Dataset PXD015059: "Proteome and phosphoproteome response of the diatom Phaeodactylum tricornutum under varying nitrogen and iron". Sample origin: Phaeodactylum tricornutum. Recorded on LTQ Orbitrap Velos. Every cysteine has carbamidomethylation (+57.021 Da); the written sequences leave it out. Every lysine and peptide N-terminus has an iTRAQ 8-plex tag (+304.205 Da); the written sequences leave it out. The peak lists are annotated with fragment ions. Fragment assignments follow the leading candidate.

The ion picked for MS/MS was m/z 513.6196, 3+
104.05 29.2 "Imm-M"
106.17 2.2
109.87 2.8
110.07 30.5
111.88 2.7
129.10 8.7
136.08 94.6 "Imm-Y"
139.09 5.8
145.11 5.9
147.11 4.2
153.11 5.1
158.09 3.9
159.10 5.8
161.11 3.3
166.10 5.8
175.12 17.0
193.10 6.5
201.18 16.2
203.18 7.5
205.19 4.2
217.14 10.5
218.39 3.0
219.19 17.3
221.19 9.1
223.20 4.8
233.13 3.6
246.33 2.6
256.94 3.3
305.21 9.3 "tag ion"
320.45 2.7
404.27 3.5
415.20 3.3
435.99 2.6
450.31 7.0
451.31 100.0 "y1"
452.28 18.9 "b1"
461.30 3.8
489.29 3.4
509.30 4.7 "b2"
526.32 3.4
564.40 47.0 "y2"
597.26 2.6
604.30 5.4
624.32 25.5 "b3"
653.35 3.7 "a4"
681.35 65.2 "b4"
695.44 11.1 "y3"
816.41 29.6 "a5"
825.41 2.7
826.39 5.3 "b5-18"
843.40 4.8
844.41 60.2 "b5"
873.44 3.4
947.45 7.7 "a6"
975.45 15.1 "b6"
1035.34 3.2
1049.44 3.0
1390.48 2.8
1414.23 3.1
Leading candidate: FGDGYMIK 99%
Modifications: only the fixed ones
Molecular formula: C57[13C]14H111N15[15N]2O18S
Precursor error: -3.5 ppm
Matched intensity: 68%
Bond coverage: 7 of 7
Order not fixed by the main ion series: none